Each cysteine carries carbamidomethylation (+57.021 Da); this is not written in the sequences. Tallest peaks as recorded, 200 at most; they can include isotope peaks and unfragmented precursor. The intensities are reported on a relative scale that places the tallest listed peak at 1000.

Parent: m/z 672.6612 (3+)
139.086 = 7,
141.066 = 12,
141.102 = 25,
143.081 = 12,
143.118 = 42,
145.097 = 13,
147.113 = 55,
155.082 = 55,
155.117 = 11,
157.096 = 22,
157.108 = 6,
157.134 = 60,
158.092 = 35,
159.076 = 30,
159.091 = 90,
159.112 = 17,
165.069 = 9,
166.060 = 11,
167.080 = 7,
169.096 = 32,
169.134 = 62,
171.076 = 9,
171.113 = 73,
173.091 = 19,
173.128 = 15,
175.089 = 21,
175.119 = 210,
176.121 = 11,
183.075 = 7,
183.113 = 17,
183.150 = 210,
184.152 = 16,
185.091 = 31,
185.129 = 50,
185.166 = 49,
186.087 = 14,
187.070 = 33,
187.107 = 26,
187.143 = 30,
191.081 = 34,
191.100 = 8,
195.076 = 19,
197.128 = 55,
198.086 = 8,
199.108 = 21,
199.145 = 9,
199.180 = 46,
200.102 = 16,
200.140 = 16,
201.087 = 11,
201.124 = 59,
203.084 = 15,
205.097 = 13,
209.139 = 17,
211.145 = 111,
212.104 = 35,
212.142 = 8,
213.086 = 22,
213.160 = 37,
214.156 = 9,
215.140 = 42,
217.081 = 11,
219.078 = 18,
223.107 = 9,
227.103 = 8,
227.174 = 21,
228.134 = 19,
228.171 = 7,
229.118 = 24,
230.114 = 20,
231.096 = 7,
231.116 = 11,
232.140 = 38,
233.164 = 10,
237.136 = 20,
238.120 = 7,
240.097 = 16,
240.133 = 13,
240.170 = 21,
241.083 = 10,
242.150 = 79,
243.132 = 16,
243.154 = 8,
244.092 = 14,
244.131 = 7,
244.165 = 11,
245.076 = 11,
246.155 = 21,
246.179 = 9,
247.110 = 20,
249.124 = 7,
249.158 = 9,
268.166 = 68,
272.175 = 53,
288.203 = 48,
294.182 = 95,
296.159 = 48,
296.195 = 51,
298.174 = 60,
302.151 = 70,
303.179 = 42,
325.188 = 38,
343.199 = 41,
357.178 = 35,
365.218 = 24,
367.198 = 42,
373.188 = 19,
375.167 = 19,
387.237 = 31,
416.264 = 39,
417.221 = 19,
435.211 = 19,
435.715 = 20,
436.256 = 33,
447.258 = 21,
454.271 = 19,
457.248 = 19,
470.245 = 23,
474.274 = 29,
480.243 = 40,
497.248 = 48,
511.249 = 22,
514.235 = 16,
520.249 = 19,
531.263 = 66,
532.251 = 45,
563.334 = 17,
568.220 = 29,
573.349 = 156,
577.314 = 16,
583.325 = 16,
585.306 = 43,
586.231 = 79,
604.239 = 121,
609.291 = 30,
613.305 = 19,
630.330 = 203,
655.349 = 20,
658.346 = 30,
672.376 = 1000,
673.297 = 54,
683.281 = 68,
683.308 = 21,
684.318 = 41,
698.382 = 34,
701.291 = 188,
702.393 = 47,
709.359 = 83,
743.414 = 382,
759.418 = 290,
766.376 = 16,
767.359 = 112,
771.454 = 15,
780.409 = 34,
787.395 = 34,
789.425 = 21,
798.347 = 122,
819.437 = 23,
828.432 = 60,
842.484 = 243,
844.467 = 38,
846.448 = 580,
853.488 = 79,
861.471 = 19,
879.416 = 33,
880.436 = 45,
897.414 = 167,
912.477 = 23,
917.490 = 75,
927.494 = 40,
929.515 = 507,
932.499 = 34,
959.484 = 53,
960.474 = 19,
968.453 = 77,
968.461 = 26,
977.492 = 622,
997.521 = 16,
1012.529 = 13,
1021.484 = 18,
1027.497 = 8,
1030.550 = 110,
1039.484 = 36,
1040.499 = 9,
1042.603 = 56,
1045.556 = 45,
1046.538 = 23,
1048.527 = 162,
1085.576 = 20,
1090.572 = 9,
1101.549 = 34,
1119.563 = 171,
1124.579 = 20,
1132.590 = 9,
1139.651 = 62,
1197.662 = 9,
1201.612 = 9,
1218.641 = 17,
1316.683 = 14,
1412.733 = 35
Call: QEVCSPPVAAMSGEWVLR
Certainty: 99%
Modifications: only the fixed ones; Formula: C87H138N24O27S2; Bond coverage: 13 of 17; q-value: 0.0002; Neutral mass: 2014.962 Da
Fragment ions:
* 143.081 = int(AA)
* 143.118 = int(VA-28)
* 157.096 = int(SP-28)
* 157.108 = y1-18
* 158.092 = y1-17
* 159.076 = int(GE-28)
* 159.091 = imm. W
* 167.080 = int(SP-18)
* 169.134 = int(PV-28)
* 171.113 = int(VA)
* 175.089 = int(AM-28)
* 175.119 = y1
* 176.121 = y1 isotope
* 185.091 = int(SP)
* 185.166 = int(VL-28)
* 187.070 = int(GE)
* 197.128 = int(PV)
* 201.124 = int(EV-28)
* 203.084 = int(AM)
* 213.160 = int(VL)
* 219.078 = int(MS)
* 229.118 = int(EV)
* 230.114 = a2
* 240.097 = b2-18
* 241.083 = b2-17
* 242.150 = int(VAA)
* 243.154 = int(VAA) isotope
* 268.166 = int(PVA)
* 288.203 = y2
* 294.182 = int(PPV)
* 357.178 = b3
* 365.218 = int(PPVA)
* 373.188 = int(VAAM)
* 436.256 = int(PPVAA)
* 470.245 = int(PVAAM)
* 480.243 = y8-18(2+)
* 573.349 = y4
* 586.231 = b5-18
* 604.239 = b5
* 658.346 = y12(2+)
* 673.297 = a6
* 683.281 = b6-18
* 701.291 = b6
* 702.393 = y5
* 759.418 = y6
* 798.347 = b7
* 828.432 = y7-18
* 846.448 = y7
* 897.414 = b8
* 959.484 = y8-18
* 968.453 = b9
* 977.492 = y8
* 1021.484 = b10-18
* 1039.484 = b10
* 1048.527 = y9
* 1101.549 = y10-18
* 1119.563 = y10
* 1201.612 = y11-17
* 1218.641 = y11
* 1412.733 = y13

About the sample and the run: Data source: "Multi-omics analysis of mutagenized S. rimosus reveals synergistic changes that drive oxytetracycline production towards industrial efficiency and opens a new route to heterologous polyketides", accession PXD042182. The sample originates from Streptomyces rimosus subsp. rimosus. Recorded for this sample: material: cells. Digestion: trypsin. The data come from Q Exactive HF. Charge deconvolution was applied to those fragments whose charge was readable.